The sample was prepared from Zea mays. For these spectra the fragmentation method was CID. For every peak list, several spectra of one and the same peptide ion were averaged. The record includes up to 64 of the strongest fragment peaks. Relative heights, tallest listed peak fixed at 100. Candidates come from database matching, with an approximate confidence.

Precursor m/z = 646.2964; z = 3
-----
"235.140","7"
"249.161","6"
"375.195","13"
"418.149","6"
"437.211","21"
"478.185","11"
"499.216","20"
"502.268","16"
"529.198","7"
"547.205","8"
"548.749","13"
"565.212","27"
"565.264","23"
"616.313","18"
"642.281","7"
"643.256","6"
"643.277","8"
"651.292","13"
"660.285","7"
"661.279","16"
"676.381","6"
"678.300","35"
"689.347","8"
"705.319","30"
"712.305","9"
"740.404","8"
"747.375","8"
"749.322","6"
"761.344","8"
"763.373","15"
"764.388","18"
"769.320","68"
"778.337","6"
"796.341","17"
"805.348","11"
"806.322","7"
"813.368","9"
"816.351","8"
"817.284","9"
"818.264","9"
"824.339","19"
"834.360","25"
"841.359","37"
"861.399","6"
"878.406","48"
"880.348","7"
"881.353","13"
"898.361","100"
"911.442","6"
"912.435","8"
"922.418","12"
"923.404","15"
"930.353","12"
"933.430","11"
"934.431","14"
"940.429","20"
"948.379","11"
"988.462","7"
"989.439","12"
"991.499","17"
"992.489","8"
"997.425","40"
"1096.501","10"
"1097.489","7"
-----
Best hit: SSENFLYVVEGM[Oxidation]QFDR
Reliability: 99%
Not ruled out: none
Molecular formula: C85H125N21O29S
Bond coverage: 10 of 15
Peaks accounted for: y3 (437.211); y4 (565.264); y5 (712.305); y6 (769.320); y7 (898.361); y8 (997.425); y8(2+) (499.216); y9 (1096.501); y9(2+) (548.749); b4 (418.149); b5 (565.212); b6 (678.300); b7 (841.359); b8 (940.429); y6-CH4SO (705.319); y7-CH4SO (834.360); y7-H2O (880.348); y8-CH4SO (933.430); b5-H2O (547.205); b6-H2O (660.285); b6-NH3 (661.279); b7-NH3 (824.339); b8-H2O (922.418); b8-NH3 (923.404); a7 (813.368); a8 (912.435); int. NFL (375.195); int. SENF (478.185); y9 isotope (1097.489)